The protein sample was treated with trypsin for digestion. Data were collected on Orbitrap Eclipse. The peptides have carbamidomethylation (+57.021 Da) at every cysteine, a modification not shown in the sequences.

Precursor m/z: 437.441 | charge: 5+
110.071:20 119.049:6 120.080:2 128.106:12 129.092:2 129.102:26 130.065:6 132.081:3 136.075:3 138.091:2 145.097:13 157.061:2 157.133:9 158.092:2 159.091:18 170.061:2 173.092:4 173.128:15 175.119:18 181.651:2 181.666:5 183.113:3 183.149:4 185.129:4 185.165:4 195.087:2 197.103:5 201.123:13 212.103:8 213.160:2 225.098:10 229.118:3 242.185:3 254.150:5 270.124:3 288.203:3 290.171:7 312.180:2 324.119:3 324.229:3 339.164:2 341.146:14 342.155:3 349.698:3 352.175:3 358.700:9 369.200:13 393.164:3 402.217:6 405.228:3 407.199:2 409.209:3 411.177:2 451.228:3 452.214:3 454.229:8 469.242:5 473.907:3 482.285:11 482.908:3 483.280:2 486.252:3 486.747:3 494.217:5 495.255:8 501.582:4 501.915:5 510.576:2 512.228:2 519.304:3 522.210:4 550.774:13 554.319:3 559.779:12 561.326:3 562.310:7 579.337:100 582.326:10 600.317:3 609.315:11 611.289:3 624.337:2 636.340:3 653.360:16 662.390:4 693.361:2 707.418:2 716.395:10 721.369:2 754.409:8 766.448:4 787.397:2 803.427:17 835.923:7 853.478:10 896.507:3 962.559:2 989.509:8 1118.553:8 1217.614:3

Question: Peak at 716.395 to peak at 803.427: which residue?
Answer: Subtraction gives 87.032, which matches the residue mass of serine (S) (87.032).

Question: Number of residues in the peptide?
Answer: Length: 19 residues.

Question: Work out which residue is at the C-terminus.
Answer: Arginine [R].

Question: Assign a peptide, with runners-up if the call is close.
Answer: VTALKPNELVEWSHPLGHR (prob. 99%)

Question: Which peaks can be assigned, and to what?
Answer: H immonium at 110.071; int(TA-CO) at 145.097; int(AL-CO) at 157.133; y_1-NH3+ at 158.092; W immonium at 159.091; int(TA) at 173.092; a_2+ at 173.128; y_1+ at 175.119; b_2-H2O+ at 183.113; int(AL) at 185.129; int(LV-CO) at 185.165; int(GH) at 195.087; int(SH-CO) at 197.103; b_2+ at 201.123; int(PN) at 212.103; int(LV) at 213.160; int(SH) at 225.098; int(VE) at 229.118; int(LK) at 242.185; b_3-H2O+ at 254.150; y_5++ at 290.171; y_2+ at 312.180; int(PNE) at 341.146; y_3-NH3+ at 352.175; y_6++ at 358.700; y_3+ at 369.200; int(WSH-H2O) at 393.164; y_7++ at 402.217; int(WSH) at 411.177; int(PNEL) at 454.229; int(KPNE) at 469.242; y_4+ at 482.285; y_8-H2O++ at 486.252; y_8-NH3++ at 486.747; y_8++ at 495.255; y_9-H2O++ at 550.774; y_9++ at 559.779; y_5-NH3+ at 562.310; y_5+ at 579.337; y_15+++ at 600.317; y_10++ at 609.315; y_6+ at 716.395; y_12-H2O++ at 721.369; y_13++ at 787.397; y_7+ at 803.427; y_14++ at 835.923; b_8+ at 853.478; y_8+ at 989.509; y_9+ at 1118.553; y_10+ at 1217.614

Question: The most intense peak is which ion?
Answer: The ion y_5+ accounts for m/z 579.337: the last 5 residues (PLGHR), charge 1+.

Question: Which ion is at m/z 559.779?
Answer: The ion y_9++ gives the peak at m/z 559.779; it corresponds to the last 9 residues (EWSHPLGHR), charge 2+.

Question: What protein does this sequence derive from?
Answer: Uncharacterized protein Rv0088 (Rv0088, P9WM73), residues 143 to 161.